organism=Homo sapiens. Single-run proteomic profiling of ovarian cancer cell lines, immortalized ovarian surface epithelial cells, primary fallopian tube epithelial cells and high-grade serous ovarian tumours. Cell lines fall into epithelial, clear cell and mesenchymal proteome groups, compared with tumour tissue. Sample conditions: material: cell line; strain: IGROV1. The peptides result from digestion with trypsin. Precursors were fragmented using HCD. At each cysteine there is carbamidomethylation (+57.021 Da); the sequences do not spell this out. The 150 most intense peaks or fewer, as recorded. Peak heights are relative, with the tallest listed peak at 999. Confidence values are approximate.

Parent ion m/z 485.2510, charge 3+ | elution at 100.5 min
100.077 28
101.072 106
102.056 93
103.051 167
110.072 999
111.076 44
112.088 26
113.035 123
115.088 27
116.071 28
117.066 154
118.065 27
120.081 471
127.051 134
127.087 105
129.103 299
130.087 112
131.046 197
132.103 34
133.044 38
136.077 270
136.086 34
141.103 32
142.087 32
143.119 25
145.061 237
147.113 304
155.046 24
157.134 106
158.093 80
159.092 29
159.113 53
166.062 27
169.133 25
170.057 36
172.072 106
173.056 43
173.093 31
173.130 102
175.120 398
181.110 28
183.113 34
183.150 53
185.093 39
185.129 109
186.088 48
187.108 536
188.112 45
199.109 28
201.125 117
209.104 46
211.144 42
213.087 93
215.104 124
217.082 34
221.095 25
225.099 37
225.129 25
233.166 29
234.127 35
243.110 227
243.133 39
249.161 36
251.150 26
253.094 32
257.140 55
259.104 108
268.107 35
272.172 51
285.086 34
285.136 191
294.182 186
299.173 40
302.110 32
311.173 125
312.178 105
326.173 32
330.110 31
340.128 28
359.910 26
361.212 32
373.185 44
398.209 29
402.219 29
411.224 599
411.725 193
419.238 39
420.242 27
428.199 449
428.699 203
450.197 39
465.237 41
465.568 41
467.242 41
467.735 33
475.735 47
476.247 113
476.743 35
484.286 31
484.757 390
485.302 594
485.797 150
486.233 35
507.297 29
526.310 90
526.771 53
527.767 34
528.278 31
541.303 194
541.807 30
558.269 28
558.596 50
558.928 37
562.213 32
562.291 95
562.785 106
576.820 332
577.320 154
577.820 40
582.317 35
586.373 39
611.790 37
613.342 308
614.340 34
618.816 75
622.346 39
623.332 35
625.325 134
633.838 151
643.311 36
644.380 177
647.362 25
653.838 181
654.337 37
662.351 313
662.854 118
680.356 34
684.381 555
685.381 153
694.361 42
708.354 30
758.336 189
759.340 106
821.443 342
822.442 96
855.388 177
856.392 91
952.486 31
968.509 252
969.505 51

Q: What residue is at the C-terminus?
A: Arginine (R)

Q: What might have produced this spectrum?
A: (carb)-SGNALFHASTLHR
P(correct): 99%

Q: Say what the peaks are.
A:
  110.072 immonium H
  411.224 y7 2+
  684.381 y6
  120.081 immonium F
  175.120 y1
  821.443 y7
  576.820 y10 2+
  662.351 y12 2+
  613.342 y5
  968.509 y8
  243.110 internal GNA
  131.046 b1
  541.303 y9 2+
  411.725 y7 2+ iso1
  285.136 internal FH
  653.838 y12-NH3 2+
  103.051 a1
  577.320 y10 2+ iso1
  685.381 y6 iso1
  633.838 y11 2+
  625.325 y11-NH3 2+
  662.854 y12 2+ iso1
  476.247 y8-NH3 2+
  185.129 internal AL
  157.134 internal AL-CO
  172.072 internal GN
  562.785 b11-H2O 2+
  822.442 y7 iso1
  526.310 y4
  158.093 y1-NH3
  257.140 internal FH-CO
  969.505 y8 iso1
  186.088 internal NA
  209.104 internal HA
  111.076 immonium H iso1
  299.173 internal NAL
  577.820 y10 2+ iso2
  654.337 y12-NH3 2+ iso1
  170.057 b2-H2O
  614.340 y5 iso1
  285.086 b3-NH3
  302.110 b3
  541.807 y9 2+ iso1
  402.219 y7-H2O 2+
  181.110 internal HA-CO
  251.150 internal LH
  112.088 immonium R-NH3

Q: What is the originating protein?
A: Eukaryotic translation initiation factor 3 subunit A (EIF3A, Q14152), residues 286 to 298.

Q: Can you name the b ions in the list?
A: b1 and b3.